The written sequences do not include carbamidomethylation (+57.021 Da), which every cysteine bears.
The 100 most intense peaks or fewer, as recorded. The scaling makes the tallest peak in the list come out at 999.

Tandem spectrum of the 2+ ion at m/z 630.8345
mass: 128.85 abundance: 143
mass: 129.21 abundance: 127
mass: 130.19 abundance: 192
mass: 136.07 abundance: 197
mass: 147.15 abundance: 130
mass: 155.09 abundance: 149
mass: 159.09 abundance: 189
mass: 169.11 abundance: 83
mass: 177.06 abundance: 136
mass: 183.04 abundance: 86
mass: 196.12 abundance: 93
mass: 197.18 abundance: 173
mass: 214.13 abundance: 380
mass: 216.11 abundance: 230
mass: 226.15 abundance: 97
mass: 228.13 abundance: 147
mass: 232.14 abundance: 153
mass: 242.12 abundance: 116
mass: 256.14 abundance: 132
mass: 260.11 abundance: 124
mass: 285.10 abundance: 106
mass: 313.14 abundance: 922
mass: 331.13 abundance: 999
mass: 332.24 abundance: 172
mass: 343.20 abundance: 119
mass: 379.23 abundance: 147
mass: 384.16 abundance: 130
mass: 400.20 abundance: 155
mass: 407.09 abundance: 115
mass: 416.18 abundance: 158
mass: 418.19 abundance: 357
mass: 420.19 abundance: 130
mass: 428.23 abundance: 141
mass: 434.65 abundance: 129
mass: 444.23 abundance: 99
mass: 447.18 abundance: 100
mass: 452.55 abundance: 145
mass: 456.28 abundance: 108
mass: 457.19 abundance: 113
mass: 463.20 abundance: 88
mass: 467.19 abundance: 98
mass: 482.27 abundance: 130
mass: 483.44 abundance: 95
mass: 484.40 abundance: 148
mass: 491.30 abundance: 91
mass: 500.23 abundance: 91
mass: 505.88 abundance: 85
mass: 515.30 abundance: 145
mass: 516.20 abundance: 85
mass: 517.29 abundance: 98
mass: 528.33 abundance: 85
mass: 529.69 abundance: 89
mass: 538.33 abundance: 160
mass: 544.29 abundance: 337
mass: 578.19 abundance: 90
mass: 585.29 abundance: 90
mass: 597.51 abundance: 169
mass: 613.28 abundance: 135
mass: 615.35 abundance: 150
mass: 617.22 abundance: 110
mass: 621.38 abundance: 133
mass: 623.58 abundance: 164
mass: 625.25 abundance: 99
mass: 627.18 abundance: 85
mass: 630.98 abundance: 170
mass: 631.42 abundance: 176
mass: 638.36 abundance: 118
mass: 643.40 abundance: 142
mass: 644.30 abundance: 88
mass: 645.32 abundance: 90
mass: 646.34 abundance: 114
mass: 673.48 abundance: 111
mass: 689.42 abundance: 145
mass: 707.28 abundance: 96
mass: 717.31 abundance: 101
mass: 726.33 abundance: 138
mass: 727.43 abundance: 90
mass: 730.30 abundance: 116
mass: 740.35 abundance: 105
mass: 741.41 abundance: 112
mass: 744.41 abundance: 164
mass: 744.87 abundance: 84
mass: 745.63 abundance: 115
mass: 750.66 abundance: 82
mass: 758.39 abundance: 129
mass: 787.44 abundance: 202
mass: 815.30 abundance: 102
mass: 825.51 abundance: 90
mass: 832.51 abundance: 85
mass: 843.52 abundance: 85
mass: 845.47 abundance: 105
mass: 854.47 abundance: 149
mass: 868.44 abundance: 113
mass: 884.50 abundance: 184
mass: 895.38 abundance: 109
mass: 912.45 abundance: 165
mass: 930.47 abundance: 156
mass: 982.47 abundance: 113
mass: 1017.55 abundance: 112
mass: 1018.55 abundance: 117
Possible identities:
  KMANVVTVSPGTG | 99%
Modifications: none
Theoretical neutral mass: 1259.6544 Da
Precursor error: +0.1 ppm
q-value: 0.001
Measured neutral mass: 1259.654 Da
Termini: one end was not made by the enzyme
Order not shown by the fragments: K1-M2, A3-V5, S9-G11, T12-G13
Peaks accounted for: 177.06 y2, 418.19 y5, 517.29 y6, 717.31 y8, 260.11 b2, 544.29 b5, 643.40 b6, 744.41 b7, 843.52 b8, 159.09 y2-H2O, 216.11 y3-H2O, 400.20 y5-H2O, 242.12 b2-H2O, 313.14 b3-H2O, 428.23 b4-NH3, 232.14 a2, 331.13 y4 or b3, 912.45 b9-H2O or y10-H2O, 930.47 y10 or b9

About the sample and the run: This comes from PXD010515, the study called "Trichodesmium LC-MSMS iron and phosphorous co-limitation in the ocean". organism=Trichodesmium erythraeum IMS101. Recorded for this sample: strain: IMS101. Proteolysis: trypsin. Spectra from Orbitrap Fusion. Fragment tolerance: 0.5 m/z.